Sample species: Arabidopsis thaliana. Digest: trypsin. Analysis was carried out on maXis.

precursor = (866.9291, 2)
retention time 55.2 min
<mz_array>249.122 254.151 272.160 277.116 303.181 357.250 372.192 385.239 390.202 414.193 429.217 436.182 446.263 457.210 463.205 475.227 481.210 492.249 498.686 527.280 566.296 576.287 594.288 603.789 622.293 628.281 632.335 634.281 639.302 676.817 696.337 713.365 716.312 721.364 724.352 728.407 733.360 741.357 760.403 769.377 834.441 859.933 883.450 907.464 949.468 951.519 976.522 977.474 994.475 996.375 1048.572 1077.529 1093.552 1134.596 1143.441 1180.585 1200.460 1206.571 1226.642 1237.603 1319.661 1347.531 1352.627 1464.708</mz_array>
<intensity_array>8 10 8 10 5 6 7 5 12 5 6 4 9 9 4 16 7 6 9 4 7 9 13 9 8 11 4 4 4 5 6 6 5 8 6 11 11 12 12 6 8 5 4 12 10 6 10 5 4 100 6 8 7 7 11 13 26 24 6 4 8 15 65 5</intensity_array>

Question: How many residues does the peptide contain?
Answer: Peptide length = 16 residues.

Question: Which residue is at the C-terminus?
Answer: Arginine, R.

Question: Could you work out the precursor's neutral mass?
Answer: 1731.844 Da, from (m/z − 1.00728) × 2.

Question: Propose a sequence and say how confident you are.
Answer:
- DLGQLEQDLVFGDAGR | 99%

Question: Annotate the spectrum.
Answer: 1206.571 -> y(11); 475.227 -> y(5); 949.468 -> y(9); 603.789 -> y(11) 2+; 457.210 -> y(5)-H2O; 622.293 -> y(6); 1077.529 -> y(10); 834.441 -> y(8); 721.364 -> y(7); 1319.661 -> y(12); 1093.552 -> b(10)-H2O; 724.352 -> y(13) 2+; 303.181 -> y(3); 414.193 -> b(4); 527.280 -> b(5); 639.302 -> b(6)-NH3; 994.475 -> b(9)-H2O

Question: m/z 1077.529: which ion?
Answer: The ion observed at m/z 1077.529 is y(10). It represents the last 10 residues (QDLVFGDAGR), charge 1+.

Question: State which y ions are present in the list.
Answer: y3, y5, y6, y7, y8, y9, y10, y11, y12 and y13.